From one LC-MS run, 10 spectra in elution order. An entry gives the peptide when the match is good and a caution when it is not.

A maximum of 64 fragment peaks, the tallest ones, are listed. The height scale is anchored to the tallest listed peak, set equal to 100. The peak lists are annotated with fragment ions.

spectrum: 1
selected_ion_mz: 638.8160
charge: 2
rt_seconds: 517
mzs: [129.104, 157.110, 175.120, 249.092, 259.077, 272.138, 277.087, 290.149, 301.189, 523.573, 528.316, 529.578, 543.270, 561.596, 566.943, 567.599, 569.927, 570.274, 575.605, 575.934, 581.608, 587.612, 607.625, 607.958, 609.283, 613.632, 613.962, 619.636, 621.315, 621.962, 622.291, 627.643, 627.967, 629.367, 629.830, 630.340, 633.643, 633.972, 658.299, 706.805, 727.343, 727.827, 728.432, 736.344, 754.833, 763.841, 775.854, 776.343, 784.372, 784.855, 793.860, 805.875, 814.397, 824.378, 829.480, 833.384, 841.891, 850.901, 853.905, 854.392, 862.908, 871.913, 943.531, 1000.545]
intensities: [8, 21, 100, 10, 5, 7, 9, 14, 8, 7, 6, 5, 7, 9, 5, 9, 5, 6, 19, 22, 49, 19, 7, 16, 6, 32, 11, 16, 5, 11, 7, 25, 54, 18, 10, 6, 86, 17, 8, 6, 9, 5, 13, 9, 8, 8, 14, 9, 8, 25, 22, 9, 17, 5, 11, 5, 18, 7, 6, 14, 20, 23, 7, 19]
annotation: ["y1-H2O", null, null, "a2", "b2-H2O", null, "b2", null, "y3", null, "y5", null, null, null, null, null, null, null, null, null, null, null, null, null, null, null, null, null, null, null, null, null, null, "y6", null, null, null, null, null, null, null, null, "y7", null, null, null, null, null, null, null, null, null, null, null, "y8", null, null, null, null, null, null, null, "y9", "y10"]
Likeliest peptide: M(ox)EGNTVTVQGPK [good]

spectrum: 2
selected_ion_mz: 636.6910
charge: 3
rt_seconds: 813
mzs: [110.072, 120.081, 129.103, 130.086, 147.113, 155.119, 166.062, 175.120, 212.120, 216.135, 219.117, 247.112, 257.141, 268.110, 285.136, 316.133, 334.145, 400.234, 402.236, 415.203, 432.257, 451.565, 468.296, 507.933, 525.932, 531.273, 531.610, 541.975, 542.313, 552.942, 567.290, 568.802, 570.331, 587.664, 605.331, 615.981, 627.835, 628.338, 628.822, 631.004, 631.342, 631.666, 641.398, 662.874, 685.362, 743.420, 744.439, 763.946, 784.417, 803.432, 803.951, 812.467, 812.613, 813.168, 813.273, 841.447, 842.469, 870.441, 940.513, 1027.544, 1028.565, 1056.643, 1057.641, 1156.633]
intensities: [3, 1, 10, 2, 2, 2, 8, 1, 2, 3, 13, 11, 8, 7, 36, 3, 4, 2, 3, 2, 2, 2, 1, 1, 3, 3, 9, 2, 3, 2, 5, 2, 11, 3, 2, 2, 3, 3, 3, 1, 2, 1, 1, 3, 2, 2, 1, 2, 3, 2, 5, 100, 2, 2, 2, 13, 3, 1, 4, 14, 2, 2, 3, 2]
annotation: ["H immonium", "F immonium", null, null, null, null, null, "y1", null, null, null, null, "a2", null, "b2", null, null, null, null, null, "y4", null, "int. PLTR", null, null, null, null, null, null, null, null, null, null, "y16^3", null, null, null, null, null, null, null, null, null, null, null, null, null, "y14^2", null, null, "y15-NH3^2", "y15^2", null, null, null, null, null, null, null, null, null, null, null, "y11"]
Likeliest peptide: FHPLTRPVAAEKEAVSR [good]
Probably mixed in: M(ox)VSVGVDPAGPTK (2+), giving 147.11 y1; 247.11 b2; 334.15 b3; 402.24 y4; 570.33 y6; 841.45 y9; 940.51 y10; 1027.54 y11

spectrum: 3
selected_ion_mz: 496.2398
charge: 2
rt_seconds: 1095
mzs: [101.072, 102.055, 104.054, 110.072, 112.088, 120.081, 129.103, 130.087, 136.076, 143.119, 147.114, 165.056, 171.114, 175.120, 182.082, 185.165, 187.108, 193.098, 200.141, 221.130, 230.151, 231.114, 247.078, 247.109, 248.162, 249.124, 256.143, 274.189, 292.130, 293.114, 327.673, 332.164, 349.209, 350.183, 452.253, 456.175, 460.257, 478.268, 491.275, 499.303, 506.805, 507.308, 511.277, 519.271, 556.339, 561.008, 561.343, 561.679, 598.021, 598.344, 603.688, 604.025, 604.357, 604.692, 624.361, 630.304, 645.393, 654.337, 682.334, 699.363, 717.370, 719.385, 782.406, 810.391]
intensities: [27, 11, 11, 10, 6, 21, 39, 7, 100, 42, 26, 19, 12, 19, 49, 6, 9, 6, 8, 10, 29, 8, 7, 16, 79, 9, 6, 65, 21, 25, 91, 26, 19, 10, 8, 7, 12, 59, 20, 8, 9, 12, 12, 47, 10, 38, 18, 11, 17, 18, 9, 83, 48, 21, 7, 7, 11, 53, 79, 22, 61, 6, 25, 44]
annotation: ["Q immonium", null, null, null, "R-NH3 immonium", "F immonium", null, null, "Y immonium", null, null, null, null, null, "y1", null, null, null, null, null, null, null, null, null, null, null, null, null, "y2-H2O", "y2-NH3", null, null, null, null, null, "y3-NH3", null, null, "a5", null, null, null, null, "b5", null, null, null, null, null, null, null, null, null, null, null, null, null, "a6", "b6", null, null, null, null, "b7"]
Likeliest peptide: TGRGFYQY [good]

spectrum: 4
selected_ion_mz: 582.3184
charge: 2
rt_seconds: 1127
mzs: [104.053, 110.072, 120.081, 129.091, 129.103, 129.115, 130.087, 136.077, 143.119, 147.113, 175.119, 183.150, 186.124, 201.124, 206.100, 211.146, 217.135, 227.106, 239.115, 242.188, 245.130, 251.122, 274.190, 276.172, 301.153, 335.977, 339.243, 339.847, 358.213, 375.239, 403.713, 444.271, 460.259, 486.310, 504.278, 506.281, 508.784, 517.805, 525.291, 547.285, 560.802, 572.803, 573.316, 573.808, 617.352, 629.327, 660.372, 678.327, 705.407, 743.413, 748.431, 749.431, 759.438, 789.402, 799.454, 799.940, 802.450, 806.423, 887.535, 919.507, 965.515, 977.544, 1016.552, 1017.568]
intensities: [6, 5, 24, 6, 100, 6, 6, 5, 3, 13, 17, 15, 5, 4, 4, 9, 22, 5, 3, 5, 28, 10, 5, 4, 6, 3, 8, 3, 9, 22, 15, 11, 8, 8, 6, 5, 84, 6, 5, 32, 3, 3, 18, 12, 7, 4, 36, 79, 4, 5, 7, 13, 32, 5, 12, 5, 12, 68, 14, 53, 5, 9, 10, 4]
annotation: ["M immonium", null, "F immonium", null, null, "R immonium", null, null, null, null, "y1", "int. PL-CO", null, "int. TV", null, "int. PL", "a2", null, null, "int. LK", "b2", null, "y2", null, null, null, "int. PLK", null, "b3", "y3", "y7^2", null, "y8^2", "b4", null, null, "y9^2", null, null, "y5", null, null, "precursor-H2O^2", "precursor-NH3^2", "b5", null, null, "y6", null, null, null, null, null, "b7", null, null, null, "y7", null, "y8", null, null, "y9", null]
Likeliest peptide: FPLKMGDTVR [firm]

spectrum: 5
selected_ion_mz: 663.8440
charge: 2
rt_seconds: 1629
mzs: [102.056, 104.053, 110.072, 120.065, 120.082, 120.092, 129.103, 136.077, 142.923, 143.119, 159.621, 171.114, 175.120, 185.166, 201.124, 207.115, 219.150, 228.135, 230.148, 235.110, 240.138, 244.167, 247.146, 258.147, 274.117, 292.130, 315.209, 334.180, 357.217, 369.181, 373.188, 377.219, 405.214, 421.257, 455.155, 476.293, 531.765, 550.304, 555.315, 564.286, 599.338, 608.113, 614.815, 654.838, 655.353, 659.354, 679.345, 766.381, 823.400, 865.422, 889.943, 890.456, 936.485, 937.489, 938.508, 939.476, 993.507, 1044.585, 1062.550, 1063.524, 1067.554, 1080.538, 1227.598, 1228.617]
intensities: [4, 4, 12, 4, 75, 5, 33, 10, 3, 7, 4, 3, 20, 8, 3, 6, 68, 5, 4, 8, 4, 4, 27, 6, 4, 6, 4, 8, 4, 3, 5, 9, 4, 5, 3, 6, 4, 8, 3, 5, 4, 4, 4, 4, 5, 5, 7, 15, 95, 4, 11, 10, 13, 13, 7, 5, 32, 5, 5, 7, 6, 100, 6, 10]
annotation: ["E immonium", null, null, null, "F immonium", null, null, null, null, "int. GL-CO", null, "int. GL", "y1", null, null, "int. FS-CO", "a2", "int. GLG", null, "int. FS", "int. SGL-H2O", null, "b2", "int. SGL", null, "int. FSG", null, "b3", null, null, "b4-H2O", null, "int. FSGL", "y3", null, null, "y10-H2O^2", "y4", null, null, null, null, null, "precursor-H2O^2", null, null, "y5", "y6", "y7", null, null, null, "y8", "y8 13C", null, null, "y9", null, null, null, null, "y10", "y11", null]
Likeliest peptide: VFSGLGSEEFVR [firm]

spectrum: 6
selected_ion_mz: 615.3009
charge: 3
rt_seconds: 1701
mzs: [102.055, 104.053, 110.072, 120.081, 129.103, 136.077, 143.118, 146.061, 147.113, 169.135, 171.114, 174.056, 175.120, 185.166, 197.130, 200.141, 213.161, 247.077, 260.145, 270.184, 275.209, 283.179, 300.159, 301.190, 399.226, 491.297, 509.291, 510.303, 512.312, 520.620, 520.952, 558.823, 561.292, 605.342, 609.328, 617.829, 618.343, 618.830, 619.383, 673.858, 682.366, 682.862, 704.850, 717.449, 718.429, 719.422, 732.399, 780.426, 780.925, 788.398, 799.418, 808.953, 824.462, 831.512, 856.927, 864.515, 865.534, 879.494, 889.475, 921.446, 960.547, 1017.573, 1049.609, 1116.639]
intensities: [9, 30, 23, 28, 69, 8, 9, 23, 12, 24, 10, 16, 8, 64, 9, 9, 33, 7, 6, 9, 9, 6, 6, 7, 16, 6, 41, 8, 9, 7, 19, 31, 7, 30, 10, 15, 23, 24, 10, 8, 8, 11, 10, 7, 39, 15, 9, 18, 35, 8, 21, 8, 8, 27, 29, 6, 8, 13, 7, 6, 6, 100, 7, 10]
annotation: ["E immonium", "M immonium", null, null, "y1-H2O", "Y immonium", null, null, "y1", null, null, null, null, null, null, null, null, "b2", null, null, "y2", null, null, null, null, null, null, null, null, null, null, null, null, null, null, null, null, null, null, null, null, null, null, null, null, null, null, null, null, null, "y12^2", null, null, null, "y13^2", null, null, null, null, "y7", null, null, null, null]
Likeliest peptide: MDYIRMIEEEQMKK [good]

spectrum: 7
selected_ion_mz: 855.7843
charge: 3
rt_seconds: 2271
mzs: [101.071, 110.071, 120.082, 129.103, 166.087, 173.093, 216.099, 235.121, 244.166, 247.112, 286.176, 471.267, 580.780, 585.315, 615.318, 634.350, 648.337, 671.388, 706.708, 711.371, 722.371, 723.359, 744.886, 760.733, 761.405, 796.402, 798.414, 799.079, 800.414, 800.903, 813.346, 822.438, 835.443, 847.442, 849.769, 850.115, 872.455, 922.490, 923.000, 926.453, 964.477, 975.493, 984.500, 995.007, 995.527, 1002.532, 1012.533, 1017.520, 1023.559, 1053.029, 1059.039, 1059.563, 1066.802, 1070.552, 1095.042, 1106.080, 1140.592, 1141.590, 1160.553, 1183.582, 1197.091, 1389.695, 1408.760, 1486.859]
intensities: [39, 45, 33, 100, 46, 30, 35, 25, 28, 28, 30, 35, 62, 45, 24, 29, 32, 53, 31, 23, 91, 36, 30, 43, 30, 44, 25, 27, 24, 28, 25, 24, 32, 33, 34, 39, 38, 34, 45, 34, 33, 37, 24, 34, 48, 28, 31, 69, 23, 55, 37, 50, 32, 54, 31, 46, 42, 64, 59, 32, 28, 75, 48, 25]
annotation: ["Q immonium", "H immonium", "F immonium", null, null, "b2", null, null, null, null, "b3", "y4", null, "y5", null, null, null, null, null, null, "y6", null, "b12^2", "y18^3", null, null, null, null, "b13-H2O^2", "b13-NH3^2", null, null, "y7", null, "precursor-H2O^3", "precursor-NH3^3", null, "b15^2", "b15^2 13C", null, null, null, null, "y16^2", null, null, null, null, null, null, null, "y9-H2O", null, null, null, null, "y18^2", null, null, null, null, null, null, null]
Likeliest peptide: TAIYKDFKKTEYELLHNPQAR [good]

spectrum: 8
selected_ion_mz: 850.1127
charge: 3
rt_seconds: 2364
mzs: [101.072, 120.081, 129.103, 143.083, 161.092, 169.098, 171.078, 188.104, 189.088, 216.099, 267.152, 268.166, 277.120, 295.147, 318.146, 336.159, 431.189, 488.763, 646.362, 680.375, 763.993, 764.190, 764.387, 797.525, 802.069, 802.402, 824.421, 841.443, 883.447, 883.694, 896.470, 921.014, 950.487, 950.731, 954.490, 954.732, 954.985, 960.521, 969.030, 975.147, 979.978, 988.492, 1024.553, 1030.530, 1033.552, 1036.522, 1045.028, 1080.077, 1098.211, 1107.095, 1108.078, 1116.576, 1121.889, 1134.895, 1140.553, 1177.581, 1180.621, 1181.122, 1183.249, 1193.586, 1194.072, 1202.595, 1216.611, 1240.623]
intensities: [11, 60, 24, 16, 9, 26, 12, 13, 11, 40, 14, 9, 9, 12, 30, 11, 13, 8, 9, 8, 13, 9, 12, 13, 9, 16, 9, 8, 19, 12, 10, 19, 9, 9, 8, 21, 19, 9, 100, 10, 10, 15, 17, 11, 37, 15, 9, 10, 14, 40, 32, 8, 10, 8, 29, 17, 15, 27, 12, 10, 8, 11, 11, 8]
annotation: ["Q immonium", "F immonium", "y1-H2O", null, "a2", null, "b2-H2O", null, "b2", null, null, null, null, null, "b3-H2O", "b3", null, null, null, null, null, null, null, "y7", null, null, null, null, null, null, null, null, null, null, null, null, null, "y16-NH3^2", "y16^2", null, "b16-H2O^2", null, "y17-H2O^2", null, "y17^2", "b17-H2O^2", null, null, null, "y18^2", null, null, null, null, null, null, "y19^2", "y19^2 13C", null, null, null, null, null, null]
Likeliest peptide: STFFEPEELWREAEPKIAQLK [good]

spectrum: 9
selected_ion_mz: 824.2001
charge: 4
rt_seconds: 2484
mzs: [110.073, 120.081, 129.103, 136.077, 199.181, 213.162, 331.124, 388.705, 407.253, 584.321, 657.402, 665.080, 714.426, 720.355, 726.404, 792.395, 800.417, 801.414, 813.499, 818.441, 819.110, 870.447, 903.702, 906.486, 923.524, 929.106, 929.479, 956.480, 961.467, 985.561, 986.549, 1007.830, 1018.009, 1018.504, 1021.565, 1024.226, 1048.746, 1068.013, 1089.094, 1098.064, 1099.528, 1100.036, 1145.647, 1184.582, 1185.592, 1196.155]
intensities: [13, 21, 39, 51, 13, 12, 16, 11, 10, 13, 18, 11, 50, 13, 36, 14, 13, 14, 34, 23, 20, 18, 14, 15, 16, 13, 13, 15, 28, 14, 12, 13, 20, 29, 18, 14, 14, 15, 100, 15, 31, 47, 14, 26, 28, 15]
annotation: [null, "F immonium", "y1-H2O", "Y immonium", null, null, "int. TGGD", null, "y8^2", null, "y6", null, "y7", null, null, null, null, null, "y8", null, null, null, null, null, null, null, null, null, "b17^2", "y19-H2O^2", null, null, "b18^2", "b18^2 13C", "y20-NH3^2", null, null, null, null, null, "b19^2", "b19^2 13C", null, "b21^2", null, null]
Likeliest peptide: M(ox)EKVDIFQDIAERTGGDIYIGIVGPVRTGK [tentative]

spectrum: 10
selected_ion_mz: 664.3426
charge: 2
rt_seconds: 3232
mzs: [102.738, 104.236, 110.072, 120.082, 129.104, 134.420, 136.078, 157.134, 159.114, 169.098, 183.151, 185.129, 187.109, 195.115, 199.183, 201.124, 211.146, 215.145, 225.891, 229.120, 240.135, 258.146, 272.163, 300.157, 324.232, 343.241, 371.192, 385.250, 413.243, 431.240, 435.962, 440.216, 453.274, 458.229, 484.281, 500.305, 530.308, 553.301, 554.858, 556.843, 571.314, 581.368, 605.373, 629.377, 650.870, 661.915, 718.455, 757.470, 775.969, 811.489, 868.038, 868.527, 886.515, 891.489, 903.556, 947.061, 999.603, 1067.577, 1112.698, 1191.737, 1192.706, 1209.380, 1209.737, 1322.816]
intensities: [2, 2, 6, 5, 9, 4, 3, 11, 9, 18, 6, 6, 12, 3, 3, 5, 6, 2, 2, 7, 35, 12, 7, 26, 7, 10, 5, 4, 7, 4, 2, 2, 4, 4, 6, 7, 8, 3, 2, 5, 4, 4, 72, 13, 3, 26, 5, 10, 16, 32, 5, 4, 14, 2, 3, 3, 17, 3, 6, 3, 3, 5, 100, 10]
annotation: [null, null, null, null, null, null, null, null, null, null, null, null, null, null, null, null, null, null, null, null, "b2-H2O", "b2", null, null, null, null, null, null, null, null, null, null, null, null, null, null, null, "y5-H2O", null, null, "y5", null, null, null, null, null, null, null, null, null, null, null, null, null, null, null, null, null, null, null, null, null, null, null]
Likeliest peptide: KETPM(ox)GPPLADR [tentative]
Probably mixed in: VSAIADILPILEKVVQAGR (3+), giving 187.11 b2; 431.24 y4; 530.31 y5; 629.38 y6; 757.47 y7; 886.52 y8; 1209.74 y11; 1322.82 y12

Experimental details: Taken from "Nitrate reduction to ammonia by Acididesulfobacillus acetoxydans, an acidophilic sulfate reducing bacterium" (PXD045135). The origin of the sample is Acididesulfobacillus acetoxydans. Experimental condition: strain: DSM 29876; material: cells; medium: anoxic basal medium with glycerol and yeast extract; time: mid-exponential phase; treatment: sulfate as electron acceptor (20 mM sulfate). The protein sample was treated with trypsin for digestion. The peptide ions were fragmented by HCD; the mass spectrometer was Orbitrap Exploris 480.